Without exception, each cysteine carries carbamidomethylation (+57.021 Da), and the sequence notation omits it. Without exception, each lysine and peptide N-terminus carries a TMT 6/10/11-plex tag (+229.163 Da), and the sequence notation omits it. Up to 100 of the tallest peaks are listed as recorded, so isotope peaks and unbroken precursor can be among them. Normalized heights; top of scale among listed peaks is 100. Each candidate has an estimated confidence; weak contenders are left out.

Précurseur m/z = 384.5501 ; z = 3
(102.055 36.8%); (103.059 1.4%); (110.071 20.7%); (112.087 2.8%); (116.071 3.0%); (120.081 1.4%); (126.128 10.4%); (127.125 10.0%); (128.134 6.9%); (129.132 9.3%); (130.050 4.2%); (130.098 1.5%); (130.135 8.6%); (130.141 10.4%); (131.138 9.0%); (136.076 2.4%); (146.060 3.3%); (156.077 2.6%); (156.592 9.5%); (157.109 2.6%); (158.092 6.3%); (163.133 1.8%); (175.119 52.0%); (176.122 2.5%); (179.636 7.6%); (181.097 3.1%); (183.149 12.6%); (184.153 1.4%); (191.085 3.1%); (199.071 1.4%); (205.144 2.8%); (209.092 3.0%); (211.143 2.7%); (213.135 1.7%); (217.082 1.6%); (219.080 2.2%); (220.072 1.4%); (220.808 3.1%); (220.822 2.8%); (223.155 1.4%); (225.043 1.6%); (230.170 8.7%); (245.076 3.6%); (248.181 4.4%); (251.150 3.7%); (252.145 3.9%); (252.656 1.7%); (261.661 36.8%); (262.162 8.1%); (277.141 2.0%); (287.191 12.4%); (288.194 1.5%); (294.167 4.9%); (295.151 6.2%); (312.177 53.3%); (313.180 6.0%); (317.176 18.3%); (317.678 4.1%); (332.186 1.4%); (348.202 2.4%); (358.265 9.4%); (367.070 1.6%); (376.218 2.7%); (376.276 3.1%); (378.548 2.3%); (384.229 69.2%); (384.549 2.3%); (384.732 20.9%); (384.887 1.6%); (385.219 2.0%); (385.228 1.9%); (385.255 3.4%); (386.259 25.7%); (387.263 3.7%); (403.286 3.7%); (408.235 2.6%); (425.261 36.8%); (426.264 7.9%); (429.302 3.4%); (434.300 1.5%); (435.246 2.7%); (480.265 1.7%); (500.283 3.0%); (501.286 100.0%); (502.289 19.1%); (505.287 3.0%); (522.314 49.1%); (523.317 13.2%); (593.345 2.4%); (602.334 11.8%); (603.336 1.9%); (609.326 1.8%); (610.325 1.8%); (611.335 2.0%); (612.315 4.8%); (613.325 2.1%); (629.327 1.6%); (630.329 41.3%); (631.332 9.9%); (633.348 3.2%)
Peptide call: GVDEPLHR, firm
Mods: only the fixed ones
Elemental formula: C47[13C]4H83N14[15N]O15
Error: -1.1 ppm
Matched intensity: 79%
Backbone bonds with an ion: 7 of 7
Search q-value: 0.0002
Order not shown by the fragments: none
Peak assignments: 102.055 [imm(E)], 103.059 [imm(E) iso1], 110.071 [imm(H)], 112.087 [imm(R-NH3)], 126.128 [reporter ion], 127.125 [reporter ion], 128.134 [reporter ion], 129.132 [reporter ion], 130.135 [reporter ion], 130.141 [reporter ion], 131.138 [reporter ion], 156.592 [y2²⁺], 157.109 [y1-H2O], 158.092 [y1-NH3], 175.119 [y1], 176.122 [y1 iso1], 183.149 [int PL-CO], 184.153 [int PL-CO iso1], 211.143 [int PL], 213.135 [y3²⁺], 217.082 [int DE-CO], 223.155 [int LH-CO], 230.170 [whole tag], 245.076 [int DE], 251.150 [int LH], 261.661 [y4²⁺], 262.162 [y4²⁺ iso1], 287.191 [b1], 288.194 [b1 iso1], 294.167 [y2-H2O], 295.151 [y2-NH3], 312.177 [y2], 313.180 [y2 iso1], 317.176 [y5-H2O²⁺], 317.678 [y5-H2O²⁺ iso1], 348.202 [int PLH], 358.265 [a2], 378.548 [prec-H2O³⁺], 384.549 [prec³⁺], 384.887 [prec³⁺ iso1], 385.219 [prec³⁺ iso2], 386.259 [b2], 387.263 [b2 iso1], 408.235 [y3-NH3], 425.261 [y3], 426.264 [y3 iso1], 480.265 [b7-H2O²⁺], 501.286 [b3], 502.289 [b3 iso1], 505.287 [y4-NH3], 522.314 [y4], 523.317 [y4 iso1], 602.334 [a4], 603.336 [a4 iso1], 612.315 [b4-H2O], 630.329 [b4], 631.332 [b4 iso1], 633.348 [y5-H2O]

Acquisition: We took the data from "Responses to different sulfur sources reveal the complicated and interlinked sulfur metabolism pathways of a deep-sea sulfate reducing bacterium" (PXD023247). The sample comes from Oceanidesulfovibrio marinus. The digest was prepared with trypsin. Instrument: Q Exactive Plus, HCD.